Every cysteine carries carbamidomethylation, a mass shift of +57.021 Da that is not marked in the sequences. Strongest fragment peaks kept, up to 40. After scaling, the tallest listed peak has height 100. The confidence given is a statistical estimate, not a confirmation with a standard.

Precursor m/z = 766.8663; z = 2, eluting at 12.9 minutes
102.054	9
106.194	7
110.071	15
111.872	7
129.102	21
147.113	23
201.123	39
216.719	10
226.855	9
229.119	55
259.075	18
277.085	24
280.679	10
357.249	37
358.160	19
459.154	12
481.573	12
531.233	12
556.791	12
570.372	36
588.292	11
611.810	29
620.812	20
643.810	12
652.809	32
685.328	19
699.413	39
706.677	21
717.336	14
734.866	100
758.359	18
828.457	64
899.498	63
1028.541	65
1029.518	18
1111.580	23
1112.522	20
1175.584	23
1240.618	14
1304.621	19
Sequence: VEEM(ox)EAEEGRPLK - high
Mods: oxidation on M4
Chemical formula: C63H105N17O25S
Mass error: -0.5 ppm
Intensity explained: 79%
Backbone bonds with an ion: 10 of 12
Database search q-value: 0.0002
Protein match: Recombination-associated protein RdgC (rdgC, Q9KU12)
Residues: 87-99
Species: Vibrio cholerae
Precursor neutral mass: 1531.718 Da
Order not fixed by the main ion series: G9-R10, P11-L12
Peak identities: y1 147.113, y3 357.249, y5 570.372, y6 699.413, y7 828.457, y8 899.498, y9 1028.541, y10 1175.584, y10 2+ 588.292, y11 1304.621, y11 2+ 652.809, y12 2+ 717.336, b2 229.119, b3 358.160, y1-H2O 129.102, y10-CH4SO 1111.580, y11-CH4SO 1240.618, y11-CH4SO 2+ 620.812, y11-H2O 2+ 643.810, a2 201.123, precursor-CH4SO 2+ 734.866, precursor-NH3 2+ 758.359, int. EM(ox)-H2O 259.075, int. EM(ox) 277.085, imm E 102.054

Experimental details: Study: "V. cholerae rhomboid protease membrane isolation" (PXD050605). Taxon: Vibrio cholerae O1 biovar El Tor str. N16961. The proteins underwent trypsin digestion. Run on Orbitrap Fusion Lumos.